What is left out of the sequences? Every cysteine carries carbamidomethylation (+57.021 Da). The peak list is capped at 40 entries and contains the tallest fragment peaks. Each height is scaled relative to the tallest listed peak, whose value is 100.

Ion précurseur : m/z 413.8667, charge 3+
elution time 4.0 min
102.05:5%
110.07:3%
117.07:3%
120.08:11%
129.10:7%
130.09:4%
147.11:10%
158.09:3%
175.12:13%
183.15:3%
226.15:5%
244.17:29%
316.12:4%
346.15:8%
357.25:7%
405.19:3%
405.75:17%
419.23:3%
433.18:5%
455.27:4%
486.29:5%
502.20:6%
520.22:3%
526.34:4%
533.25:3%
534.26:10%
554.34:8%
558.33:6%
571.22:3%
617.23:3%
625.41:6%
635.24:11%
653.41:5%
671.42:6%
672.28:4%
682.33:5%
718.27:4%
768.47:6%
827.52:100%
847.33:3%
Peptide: EPHSSDTELPK (probable, 90%)
Modifications: none
Precursor error: +0.3 ppm
Matched intensity: 29%
Bonds covered: 4 of 10
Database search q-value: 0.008
Peaks accounted for:
102.05,a1
110.07,imm H
129.10,y1-H2O
130.09,y1-NH3
147.11,y1
226.15,y2-H2O
244.17,y2
346.15,b3-H2O
357.25,y3
433.18,b4-H2O
486.29,y4
520.22,b5-H2O
635.24,b6-H2O

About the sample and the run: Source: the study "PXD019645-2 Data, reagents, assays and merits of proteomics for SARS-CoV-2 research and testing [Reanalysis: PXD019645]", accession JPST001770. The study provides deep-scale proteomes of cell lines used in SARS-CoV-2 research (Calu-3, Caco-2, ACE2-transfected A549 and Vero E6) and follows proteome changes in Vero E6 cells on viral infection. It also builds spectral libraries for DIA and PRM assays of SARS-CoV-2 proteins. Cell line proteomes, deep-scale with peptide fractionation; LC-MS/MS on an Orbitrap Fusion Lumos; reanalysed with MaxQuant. Enzyme: trypsin. The measurements were made on Orbitrap Fusion Lumos.